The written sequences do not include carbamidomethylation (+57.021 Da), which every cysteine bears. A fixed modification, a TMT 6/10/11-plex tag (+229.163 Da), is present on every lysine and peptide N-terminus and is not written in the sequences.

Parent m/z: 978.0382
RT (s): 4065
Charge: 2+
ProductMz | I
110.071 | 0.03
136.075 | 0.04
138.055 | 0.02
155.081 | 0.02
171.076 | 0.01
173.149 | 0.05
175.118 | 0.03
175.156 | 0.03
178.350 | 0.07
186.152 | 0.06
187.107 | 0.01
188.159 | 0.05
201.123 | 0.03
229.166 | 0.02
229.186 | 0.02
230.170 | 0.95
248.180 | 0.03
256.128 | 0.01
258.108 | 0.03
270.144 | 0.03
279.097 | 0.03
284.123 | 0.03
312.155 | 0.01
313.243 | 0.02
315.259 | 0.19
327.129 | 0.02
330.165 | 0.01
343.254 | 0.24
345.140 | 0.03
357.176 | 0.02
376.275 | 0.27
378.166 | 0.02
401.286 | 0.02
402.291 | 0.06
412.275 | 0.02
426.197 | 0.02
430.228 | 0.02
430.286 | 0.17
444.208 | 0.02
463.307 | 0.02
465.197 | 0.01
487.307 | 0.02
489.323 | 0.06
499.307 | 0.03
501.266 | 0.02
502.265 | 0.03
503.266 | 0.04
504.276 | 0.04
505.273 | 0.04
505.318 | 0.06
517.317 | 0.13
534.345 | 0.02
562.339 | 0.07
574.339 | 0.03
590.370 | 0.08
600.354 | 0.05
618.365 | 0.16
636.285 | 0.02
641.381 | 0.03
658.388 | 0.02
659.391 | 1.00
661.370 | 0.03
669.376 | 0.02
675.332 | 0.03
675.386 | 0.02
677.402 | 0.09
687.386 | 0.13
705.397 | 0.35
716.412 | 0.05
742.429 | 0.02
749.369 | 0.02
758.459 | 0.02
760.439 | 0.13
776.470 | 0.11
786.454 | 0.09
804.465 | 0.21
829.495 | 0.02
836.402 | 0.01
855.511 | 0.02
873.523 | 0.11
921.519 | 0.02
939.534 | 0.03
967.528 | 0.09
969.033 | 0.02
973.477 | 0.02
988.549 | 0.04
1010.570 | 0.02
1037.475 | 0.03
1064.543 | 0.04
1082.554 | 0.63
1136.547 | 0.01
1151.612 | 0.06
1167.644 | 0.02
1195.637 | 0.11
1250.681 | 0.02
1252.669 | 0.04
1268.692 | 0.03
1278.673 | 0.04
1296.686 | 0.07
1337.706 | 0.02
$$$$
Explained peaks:
376.275 → y1
505.318 → y2
562.339 → y3
659.391 → y4
760.439 → y5
873.523 → y6
988.549 → y7
1151.612 → y8
1250.681 → y9
1337.706 → y10
343.254 → b1
430.286 → b2
517.317 → b3
618.365 → b4
705.397 → b5
804.465 → b6
967.528 → b7
1082.554 → b8
1195.637 → b9
1296.686 → b10
487.307 → y2-H2O
641.381 → y4-H2O
742.429 → y5-H2O
855.511 → y6-H2O
412.275 → b2-H2O
499.307 → b3-H2O
600.354 → b4-H2O
687.386 → b5-H2O
786.454 → b6-H2O
1064.543 → b8-H2O
1278.673 → b10-H2O
315.259 → a1
402.291 → a2
489.323 → a3
590.370 → a4
677.402 → a5
776.470 → a6
939.534 → a7
1167.644 → a9
1268.692 → a10
969.033 → parent-H2O 2+
155.081 → int(PG)
187.107 → int(SV)
256.128 → int(TPG)
279.097 → int(YD)
284.123 → int(PGE)
312.155 → int(DLT-H2O)
330.165 → int(DLT)
378.166 → int(VYD)
465.197 → int(SVYD)
136.075 → imm(Y)
230.170 → cleaved tag
Candidates, best first:
- LSSTSVYDLTPGEK - very high
Modifications: only the fixed ones
Formula: C81[13C]8H145N17[15N]2O29
Theoretical neutral mass: 1954.0665 Da
Error: -2.4 ppm
Share of listed intensity explained: 83%
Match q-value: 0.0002
Observed mass: 1954.062 Da

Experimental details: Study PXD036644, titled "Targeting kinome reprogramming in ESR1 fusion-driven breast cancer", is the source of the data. Organisms in this study: Homo sapiens and Mus musculus. Sample conditions: material: patient-derived xenograft tumor; clinical group: ER-positive breast cancer; fraction: 04. Proteins were cut into peptides with trypsin. Run on LTQ Orbitrap, fragmented with HCD.